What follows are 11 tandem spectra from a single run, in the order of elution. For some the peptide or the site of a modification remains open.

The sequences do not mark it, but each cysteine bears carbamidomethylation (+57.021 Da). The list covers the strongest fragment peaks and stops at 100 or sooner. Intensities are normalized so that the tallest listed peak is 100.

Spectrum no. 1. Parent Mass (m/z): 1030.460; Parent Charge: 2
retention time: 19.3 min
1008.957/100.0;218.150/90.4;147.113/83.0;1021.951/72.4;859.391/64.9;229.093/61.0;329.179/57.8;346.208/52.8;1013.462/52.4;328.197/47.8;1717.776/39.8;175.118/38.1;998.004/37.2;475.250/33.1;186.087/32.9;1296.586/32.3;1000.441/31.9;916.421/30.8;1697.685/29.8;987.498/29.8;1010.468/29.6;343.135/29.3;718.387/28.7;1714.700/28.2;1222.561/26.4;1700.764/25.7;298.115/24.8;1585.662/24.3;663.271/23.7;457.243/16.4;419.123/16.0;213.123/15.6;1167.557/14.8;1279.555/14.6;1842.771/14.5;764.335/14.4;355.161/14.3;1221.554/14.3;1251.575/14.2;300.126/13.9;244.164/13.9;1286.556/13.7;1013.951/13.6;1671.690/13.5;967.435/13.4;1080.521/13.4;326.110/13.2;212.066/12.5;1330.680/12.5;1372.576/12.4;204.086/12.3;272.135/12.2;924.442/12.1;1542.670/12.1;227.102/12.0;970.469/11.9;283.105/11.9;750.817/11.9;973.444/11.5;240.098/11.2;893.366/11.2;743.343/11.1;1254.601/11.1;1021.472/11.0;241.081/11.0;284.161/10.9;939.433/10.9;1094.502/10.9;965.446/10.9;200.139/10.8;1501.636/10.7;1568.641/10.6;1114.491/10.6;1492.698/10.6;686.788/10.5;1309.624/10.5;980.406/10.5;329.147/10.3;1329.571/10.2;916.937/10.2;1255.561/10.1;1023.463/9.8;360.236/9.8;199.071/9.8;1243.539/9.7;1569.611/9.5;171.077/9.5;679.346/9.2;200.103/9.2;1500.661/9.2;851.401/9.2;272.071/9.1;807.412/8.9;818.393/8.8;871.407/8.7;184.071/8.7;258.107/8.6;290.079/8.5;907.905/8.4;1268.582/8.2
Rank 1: (carb)-ANNPEQNRLSECEEQAK
Chance of being right: 99%
What each peak is:
147.113  y1
200.103  internal-QA
200.139  y2-H2O
212.066  b2-NH3
218.150  y2
227.102  internal-PE
229.093  b2
240.098  internal-EQ-H2O
258.107  internal-EQ
272.071  internal-EC-H2O
290.079  internal-EC
326.110  b3-NH3
328.197  y3-H2O
329.147  internal-EQA
329.179  y3-NH3
343.135  b3
346.208  y3
355.161  internal-PEQ
419.123  internal-ECE
457.243  y4-H2O
475.250  y4
764.335  y6
859.391  y14²⁺
893.366  y7
907.905  y15-NH3²⁺
916.421  y15²⁺
939.433  a8
967.435  b8
973.444  y16²⁺
980.406  y8
1021.951  precursor-NH3²⁺
1080.521  b9
1167.557  b10
1279.555  b11-NH3
1296.586  b11
1568.641  b13-NH3
1585.662  b13
1697.685  b14-NH3
1700.764  y14-NH3
1714.700  b14
1717.776  y14
1842.771  b15

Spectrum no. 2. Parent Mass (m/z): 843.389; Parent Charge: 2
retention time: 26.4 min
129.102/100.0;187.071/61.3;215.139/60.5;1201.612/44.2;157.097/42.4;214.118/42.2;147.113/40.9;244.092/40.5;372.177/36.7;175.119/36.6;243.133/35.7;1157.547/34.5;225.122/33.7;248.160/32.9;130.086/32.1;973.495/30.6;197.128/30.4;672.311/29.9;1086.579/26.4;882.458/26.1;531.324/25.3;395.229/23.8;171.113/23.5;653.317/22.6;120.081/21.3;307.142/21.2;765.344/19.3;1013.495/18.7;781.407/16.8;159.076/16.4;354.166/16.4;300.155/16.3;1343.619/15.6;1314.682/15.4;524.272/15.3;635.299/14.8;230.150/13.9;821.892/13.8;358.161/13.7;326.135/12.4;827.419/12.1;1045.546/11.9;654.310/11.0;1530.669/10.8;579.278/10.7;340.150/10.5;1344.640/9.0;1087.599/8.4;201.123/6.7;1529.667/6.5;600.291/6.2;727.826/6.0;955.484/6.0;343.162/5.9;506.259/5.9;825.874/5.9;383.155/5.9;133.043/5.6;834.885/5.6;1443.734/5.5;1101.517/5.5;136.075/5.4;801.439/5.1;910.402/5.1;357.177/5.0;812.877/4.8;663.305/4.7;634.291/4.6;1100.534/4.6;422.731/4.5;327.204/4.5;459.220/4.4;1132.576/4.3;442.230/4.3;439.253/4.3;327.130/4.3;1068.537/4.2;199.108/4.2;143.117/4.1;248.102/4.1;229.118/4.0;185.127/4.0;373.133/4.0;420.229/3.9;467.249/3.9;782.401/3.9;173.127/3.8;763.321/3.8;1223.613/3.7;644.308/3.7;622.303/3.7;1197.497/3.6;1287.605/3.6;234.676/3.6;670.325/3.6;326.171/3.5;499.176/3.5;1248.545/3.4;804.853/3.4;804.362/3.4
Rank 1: (carb)-LGEGEGSMTKEEFTK
Chance of being right: 99%
What each peak is:
120.081  imm. F
129.102  a1
130.086  y1-NH3
147.113  y1
157.097  b1
159.076  internal-GE-CO
187.071  internal-GE
214.118  b2
230.150  y2-H2O
244.092  internal-GEG
248.160  y2
343.162  b3
373.133  internal-GEGE
395.229  y3
506.259  y4-H2O
524.272  y4
579.278  y10²⁺
635.299  y5-H2O
653.317  y5
663.305  y12-H2O²⁺
672.311  y12²⁺
727.826  y13-H2O²⁺
765.344  y14²⁺
781.407  y6
882.458  y7
1013.495  y8
1100.534  y9
1157.547  y10
1343.619  y12
1529.667  y14
1530.669  y14 isotope

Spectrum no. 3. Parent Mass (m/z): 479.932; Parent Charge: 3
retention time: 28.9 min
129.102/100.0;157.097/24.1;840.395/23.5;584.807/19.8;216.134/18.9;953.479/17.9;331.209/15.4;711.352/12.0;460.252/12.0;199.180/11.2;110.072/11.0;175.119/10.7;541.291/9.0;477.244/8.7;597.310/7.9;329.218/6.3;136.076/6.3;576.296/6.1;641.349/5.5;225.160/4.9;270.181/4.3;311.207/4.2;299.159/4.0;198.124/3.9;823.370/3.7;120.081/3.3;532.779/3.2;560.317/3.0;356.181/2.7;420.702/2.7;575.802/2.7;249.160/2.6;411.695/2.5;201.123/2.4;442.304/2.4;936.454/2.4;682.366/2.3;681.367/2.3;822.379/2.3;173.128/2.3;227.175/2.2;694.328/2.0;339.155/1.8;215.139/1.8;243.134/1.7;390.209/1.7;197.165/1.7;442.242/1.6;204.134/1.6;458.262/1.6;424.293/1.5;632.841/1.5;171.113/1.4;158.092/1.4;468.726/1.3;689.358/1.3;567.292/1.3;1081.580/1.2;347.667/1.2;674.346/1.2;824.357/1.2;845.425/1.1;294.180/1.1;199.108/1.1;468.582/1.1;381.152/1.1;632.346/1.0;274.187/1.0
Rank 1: (carb)-IISKIENHEGVR
Chance of being right: 99%
What each peak is:
110.072  imm. H
129.102  a1
157.097  b1
158.092  y1-NH3
173.128  internal-IS-CO
175.119  y1
198.124  internal-SK-H2O
201.123  internal-IS
215.139  internal-IE-CO
216.134  internal-SK
243.134  internal-IE
270.181  b2
274.187  y2
299.159  y5²⁺
329.218  a3
331.209  y3
347.667  y6-NH3²⁺
356.181  y6²⁺
381.152  internal-ENH
390.209  y10³⁺
411.695  y7-H2O²⁺
420.702  y7²⁺
442.242  y4-H2O
442.304  internal-ISKI
458.262  internal-SKIE
460.252  y4
468.726  y8-NH3²⁺
477.244  y8²⁺
532.779  y9-NH3²⁺
541.291  y9²⁺
575.802  y10-H2O²⁺
576.296  y10-NH3²⁺
584.807  y10²⁺
597.310  y5
632.841  y11-NH3²⁺
641.349  y11²⁺
694.328  y6-NH3
711.352  y6
822.379  y7-H2O
823.370  y7-NH3
840.395  y7
936.454  y8-NH3
953.479  y8
1081.580  y9

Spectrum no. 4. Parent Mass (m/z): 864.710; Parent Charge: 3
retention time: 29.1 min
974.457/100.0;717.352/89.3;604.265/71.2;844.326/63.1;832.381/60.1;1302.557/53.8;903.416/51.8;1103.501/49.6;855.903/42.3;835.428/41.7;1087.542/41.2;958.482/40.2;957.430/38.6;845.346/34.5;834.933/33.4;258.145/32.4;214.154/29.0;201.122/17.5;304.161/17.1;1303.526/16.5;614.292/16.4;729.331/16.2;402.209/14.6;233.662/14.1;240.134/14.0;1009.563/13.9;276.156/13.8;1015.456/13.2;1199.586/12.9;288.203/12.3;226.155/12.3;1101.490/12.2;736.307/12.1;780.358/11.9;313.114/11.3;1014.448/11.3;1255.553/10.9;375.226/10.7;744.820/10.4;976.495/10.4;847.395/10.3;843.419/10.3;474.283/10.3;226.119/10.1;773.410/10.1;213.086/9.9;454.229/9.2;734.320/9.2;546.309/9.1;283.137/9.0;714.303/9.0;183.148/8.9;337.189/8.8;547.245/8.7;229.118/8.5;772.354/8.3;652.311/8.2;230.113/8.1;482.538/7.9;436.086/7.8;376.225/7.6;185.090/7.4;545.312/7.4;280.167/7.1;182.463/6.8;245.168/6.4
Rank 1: RSASPDDDLGSSNWEAADLGNEER picked at isotope +1
Chance of being right: 60%
Close rivals: RSASPDDDLGSSN(deam)WEAADLGNEER (prob. 25%)
The 1 Da shift has two readings: isotope or deamidation.
What each peak is, assuming the first:
185.090  internal-SP
201.122  internal-DL-CO
213.086  internal-PD
229.118  internal-DL
240.134  internal-LGS-H2O
258.145  internal-LGS
304.161  y2
402.209  b4
547.245  y4
604.265  y5
614.292  b6
717.352  y6
736.307  b14-NH3²⁺
744.820  b14²⁺
832.381  y7
903.416  y8
957.430  b9
974.457  y9
1014.448  b10
1015.456  b10 isotope
1101.490  b11
1103.501  y10
1302.557  b13

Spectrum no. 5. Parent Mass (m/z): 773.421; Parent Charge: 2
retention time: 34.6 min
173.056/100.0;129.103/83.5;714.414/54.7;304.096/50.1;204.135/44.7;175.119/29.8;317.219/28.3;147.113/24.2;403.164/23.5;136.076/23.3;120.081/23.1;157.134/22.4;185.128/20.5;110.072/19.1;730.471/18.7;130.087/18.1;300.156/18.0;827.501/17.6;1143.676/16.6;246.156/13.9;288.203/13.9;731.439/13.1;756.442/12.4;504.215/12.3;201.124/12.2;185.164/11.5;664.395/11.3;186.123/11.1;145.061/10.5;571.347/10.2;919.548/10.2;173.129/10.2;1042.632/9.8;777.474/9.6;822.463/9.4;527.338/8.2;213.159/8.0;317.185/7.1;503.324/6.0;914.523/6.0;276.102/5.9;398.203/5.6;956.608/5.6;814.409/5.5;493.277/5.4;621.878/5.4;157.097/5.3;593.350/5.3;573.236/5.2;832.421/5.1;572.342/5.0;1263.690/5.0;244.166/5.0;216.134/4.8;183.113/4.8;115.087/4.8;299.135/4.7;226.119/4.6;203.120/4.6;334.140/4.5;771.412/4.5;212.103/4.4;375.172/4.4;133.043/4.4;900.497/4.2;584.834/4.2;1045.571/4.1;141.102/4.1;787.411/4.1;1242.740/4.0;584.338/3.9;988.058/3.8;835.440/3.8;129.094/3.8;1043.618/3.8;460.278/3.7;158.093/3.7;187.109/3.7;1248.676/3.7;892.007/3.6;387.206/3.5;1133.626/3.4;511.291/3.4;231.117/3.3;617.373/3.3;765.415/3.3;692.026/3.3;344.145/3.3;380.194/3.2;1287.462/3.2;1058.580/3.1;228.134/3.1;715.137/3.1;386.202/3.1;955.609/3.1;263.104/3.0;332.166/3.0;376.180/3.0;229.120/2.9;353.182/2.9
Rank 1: (carb)-EMVTSKLPNSVLGK
Chance of being right: 99%
What each peak is:
129.103  y1-H2O
130.087  y1-NH3
145.061  a1
147.113  y1
173.056  b1
173.129  internal-VT-CO
183.113  internal-VT-H2O
185.164  internal-VL-CO
186.123  y2-H2O
187.109  y2-NH3
201.124  internal-VT
203.120  internal-MV-CO
204.135  y2
212.103  internal-PN
213.159  internal-VL
216.134  internal-SK
231.117  internal-MV
276.102  a2
299.135  internal-PNS
304.096  b2
317.185  internal-TSK
317.219  y3
332.166  internal-MVT
375.172  a3
398.203  internal-PNSV
403.164  b3
503.324  y5
504.215  b4
511.291  internal-PNSVL
572.342  y11²⁺
573.236  b5-H2O
617.373  y6
621.878  y12²⁺
714.414  y7
814.409  b7-H2O
827.501  y8
832.421  b7
955.609  y9
1042.632  y10
1143.676  y11
1242.740  y12

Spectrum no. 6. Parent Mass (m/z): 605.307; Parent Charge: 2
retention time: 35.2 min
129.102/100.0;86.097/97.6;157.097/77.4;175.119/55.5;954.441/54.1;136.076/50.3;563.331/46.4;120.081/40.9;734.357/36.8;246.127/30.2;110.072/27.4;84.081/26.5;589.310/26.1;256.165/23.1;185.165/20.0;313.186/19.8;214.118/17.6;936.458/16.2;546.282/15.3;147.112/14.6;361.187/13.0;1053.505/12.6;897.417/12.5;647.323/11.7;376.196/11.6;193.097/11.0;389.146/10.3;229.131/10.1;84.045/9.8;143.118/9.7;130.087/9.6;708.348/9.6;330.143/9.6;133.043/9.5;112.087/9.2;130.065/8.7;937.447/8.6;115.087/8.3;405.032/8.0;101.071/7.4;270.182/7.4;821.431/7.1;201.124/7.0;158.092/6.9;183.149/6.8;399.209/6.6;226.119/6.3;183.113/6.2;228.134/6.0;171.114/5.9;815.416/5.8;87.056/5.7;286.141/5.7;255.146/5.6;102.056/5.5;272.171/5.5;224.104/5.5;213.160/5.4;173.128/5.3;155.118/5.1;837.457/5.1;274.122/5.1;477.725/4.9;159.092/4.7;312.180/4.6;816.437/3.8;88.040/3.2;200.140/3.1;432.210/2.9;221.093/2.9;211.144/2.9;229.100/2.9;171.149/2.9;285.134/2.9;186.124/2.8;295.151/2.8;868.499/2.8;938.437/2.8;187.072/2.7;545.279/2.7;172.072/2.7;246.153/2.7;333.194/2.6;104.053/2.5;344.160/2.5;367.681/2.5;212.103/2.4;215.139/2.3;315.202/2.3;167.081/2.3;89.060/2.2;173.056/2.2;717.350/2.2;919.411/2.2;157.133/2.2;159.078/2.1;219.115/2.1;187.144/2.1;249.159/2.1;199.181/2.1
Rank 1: (carb)-LVGYSTFSHR
Chance of being right: 99%
What each peak is:
86.097  imm. L/I
110.072  imm. H
112.087  imm. R-NH3
120.081  imm. F
129.102  a1
136.076  imm. Y
157.097  b1
158.092  y1-NH3
175.119  y1
193.097  internal-GY-CO
221.093  internal-GY
256.165  b2
295.151  y2-NH3
312.180  y2
313.186  b3
367.681  y6²⁺
399.209  y3
477.725  y8²⁺
546.282  y4
647.323  y5
734.357  y6
897.417  y7
954.441  y8
1053.505  y9

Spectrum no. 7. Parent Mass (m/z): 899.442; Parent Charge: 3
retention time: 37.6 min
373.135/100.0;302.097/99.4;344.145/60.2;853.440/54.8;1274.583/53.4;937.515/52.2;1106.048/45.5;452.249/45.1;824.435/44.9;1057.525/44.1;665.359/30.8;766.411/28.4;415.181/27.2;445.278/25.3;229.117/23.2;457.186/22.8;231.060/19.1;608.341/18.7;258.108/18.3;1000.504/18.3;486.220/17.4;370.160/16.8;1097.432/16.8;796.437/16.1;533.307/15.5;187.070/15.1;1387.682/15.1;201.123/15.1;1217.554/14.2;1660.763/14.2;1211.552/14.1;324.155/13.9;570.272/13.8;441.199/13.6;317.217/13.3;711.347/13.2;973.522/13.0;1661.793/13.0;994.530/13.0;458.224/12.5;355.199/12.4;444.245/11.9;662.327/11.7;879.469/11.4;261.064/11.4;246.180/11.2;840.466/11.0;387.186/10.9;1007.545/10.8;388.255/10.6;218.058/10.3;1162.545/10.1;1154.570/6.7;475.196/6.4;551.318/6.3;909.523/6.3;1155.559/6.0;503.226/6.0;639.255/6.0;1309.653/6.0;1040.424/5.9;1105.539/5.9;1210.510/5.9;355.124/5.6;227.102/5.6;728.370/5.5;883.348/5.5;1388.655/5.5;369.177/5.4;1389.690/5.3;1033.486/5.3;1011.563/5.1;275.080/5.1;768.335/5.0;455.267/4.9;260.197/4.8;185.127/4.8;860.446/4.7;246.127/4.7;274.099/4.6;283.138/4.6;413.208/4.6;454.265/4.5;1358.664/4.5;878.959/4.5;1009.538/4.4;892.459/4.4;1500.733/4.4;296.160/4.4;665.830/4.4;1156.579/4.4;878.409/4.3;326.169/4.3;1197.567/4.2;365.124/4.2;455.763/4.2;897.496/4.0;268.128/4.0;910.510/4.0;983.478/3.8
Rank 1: IDDAAPPEKVCLIGCGFSTGYGAAVK
Chance of being right: 99%
What each peak is:
201.123  a2
229.117  b2
246.180  y2
258.108  internal-DAA
275.080  internal-GCG
296.160  y6-NH3²⁺
302.097  internal-DDA
317.217  y3
324.155  internal-PPE
344.145  b3
355.199  internal-PEK
365.124  internal-CGF
373.135  internal-DDAA
387.186  a4
388.255  y4
415.181  b4
445.278  y5
452.249  internal-PPEK
454.265  internal-PEKV
458.224  a5
486.220  b5
551.318  internal-PPEKV
608.341  y6
665.359  y7
711.347  internal-PPEKVC
766.411  y8
853.440  y9
983.478  y10-NH3
1000.504  y10
1057.525  y11
1106.048  y21²⁺
1217.554  y12
1274.583  y13
1309.653  b12
1387.682  y14
1500.733  y15
1660.763  y16

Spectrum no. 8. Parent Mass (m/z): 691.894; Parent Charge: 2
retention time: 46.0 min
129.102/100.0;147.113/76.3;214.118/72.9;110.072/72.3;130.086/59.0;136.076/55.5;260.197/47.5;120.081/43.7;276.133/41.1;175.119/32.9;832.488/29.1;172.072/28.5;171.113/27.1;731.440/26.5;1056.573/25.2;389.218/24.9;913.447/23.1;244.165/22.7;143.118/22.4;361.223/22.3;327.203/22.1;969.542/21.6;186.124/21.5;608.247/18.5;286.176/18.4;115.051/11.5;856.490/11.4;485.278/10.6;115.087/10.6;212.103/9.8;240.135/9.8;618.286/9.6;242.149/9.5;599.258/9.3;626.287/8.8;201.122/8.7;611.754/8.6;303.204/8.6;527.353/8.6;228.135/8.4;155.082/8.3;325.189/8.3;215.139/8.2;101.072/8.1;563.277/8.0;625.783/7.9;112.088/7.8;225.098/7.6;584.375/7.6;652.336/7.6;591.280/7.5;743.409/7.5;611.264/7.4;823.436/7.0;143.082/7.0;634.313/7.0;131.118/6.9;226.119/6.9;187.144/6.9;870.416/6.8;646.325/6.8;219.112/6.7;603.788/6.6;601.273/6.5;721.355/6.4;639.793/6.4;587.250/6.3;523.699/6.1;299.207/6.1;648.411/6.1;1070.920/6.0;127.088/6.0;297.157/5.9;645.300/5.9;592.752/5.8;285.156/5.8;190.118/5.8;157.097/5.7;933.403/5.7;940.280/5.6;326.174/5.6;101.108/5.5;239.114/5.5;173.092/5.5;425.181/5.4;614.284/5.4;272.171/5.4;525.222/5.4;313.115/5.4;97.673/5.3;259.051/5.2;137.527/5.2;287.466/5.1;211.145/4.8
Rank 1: (carb)-AVLSHTFGGPLLK
Chance of being right: 99%
What each peak is:
101.108  imm. K
110.072  imm. H
115.051  b1
120.081  imm. F
127.088  internal-GP-CO
129.102  y1-H2O
130.086  y1-NH3
147.113  y1
155.082  internal-GP
186.124  a2
201.122  internal-LS
211.145  internal-PL
212.103  internal-GGP
214.118  b2
225.098  internal-SH
239.114  internal-HT
260.197  y2
299.207  a3
327.203  b3
485.278  y9²⁺
527.353  y5
584.375  y6
652.336  b6
731.440  y7
832.488  y8
913.447  b9
969.542  y9
1056.573  y10

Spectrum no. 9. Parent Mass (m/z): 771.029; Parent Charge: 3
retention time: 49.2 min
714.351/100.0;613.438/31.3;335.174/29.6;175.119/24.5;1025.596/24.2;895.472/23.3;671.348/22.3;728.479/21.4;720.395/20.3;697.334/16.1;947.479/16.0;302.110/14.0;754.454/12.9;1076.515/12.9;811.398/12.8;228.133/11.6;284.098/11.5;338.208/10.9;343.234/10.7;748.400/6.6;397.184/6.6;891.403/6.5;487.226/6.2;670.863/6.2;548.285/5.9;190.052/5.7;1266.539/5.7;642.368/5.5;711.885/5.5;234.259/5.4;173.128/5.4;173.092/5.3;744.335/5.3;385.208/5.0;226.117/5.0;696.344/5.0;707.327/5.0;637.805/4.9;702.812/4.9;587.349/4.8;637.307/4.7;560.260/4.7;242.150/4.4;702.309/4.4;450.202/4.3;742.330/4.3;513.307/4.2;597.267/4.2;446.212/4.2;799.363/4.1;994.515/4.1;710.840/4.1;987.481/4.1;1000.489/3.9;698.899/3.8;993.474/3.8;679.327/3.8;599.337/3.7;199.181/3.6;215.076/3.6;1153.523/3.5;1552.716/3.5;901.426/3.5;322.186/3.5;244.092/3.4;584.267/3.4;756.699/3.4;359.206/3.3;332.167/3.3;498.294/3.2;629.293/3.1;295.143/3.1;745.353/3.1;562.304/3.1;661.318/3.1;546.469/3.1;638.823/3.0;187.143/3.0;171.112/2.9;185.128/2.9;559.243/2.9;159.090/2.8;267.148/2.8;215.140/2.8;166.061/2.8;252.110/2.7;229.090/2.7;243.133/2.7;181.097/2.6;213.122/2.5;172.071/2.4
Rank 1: (carb)-ALSQRDPPHNNFFFFDGMK
Chance of being right: 99%
What each peak is:
228.133  b2
335.174  y3
446.212  y7²⁺
450.202  y4
487.226  internal-SQRD
597.267  y5
637.307  b11²⁺
637.805  b11²⁺ isotope
696.344  b6-H2O
697.334  b6-NH3
702.309  y11²⁺
702.812  y11²⁺ isotope
707.327  internal-PPHNNF
710.840  b12²⁺
714.351  b6
742.330  y12-NH3²⁺
744.335  y6
799.363  y13²⁺
811.398  b7
891.403  y7
1266.539  y10

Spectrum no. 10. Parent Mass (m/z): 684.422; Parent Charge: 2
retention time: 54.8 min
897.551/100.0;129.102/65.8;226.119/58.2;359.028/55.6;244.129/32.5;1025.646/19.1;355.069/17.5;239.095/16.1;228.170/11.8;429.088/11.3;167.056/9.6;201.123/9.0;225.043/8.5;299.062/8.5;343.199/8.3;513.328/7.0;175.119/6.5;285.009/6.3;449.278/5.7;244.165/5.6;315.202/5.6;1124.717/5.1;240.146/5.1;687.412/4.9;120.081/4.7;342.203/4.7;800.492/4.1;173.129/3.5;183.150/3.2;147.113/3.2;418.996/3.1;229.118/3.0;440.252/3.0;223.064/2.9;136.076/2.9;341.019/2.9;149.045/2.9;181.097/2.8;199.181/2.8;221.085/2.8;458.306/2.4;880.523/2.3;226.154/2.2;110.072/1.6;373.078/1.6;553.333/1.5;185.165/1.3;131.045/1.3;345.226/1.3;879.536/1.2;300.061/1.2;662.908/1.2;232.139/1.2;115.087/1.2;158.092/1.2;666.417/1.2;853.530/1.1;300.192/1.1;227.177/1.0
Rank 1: (carb)-SLVKPITQLLGR
Chance of being right: 99%
What each peak is:
131.045  b1
158.092  y1-NH3
175.119  y1
199.181  internal-LL-CO
226.119  b2-H2O
226.154  internal-KP
227.177  internal-LL
228.170  internal-VK
232.139  y2
244.129  b2
315.202  a3
343.199  b3
345.226  y3
440.252  internal-PITQ
449.278  y8²⁺
458.306  y4
513.328  y9²⁺
553.333  internal-PITQL
666.417  internal-PITQLL
687.412  y6
800.492  y7
879.536  y8-H2O
880.523  y8-NH3
897.551  y8
1025.646  y9
1124.717  y10

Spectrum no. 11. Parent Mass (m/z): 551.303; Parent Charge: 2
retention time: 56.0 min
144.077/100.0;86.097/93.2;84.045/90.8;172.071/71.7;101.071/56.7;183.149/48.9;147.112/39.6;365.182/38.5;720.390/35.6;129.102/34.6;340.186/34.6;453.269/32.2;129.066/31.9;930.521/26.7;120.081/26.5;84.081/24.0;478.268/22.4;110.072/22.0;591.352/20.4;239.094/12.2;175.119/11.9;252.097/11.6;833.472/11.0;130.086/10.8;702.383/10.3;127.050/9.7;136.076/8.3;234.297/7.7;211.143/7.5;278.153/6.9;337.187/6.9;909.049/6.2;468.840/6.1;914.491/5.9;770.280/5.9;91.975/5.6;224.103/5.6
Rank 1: (carb)-QPIELLSMK
Chance of being right: 99%
What each peak is:
84.045  imm. E-H2O
84.081  imm. K-NH3
86.097  imm. L/I
101.071  imm. Q
129.102  y1-H2O
130.086  y1-NH3
144.077  a1
147.112  y1
172.071  b1
183.149  internal-PI-CO
211.143  internal-PI
252.097  b2-NH3
278.153  y2
340.186  internal-PIE
365.182  y3
453.269  internal-PIEL
478.268  y4
591.352  y5
702.383  y6-H2O
720.390  y6
833.472  y7
930.521  y8

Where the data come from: The sample was sourced from Homo sapiens. Experimental condition: material: lung tissue; clinical group: lung squamous cell carcinoma tumor; method: label-free LC-MS/MS, Q Exactive, basic reversed-phase fractionation; fraction: bRPLC fraction 12. The protease here was trypsin. Ion dissociation was performed by HCD.